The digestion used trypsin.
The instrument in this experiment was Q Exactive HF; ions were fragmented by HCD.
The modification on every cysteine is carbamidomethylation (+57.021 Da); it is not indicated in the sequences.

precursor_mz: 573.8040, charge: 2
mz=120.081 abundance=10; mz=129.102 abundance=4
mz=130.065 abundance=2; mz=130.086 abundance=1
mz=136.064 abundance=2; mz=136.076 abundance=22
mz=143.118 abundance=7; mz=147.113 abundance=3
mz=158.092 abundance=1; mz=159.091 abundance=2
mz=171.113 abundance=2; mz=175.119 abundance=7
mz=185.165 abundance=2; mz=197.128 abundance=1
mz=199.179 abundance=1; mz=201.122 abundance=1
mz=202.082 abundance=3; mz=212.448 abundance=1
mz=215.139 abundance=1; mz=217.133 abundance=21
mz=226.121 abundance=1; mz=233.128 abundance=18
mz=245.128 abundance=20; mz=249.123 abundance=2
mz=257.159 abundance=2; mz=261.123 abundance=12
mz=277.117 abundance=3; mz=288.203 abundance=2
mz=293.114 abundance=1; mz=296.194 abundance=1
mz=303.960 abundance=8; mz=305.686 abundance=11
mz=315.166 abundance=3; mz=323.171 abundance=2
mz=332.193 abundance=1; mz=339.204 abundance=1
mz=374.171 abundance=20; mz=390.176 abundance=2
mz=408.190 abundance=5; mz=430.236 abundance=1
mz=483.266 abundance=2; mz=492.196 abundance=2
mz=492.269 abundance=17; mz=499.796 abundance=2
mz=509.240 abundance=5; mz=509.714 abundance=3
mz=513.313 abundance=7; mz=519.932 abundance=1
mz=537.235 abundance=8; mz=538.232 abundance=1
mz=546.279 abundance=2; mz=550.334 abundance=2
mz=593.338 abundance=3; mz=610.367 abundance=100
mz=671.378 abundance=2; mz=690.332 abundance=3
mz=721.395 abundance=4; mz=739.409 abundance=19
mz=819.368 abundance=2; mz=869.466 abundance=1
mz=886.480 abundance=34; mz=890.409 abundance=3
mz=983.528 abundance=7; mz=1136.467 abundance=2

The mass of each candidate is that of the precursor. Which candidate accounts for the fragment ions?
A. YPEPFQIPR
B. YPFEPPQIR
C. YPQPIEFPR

B (YPFEPPQIR). Matching the b and y ions to the spectrum gives 7 for A, 13 for B and 5 for C.

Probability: 99%
Ions assigned: {"120.081": "F immonium", "136.076": "Y immonium", "158.092": "y1-NH3", "175.119": "y1", "217.133": "int PF-CO", "226.121": "int PQ", "233.128": "a2", "245.128": "int PF", "249.123": "int FE-CO", "257.159": "y4++", "261.123": "b2", "277.117": "int FE", "288.203": "y2", "305.686": "y5++", "323.171": "int PPQ", "339.204": "int PQI", "374.171": "int PFE", "390.176": "b3-H2O", "408.190": "b3", "483.266": "y8-H2O++", "492.269": "y8++", "509.240": "a4", "513.313": "y4", "537.235": "b4", "593.338": "y5-NH3", "610.367": "y5", "721.395": "y6-H2O", "739.409": "y6", "886.480": "y7", "983.528": "y8"}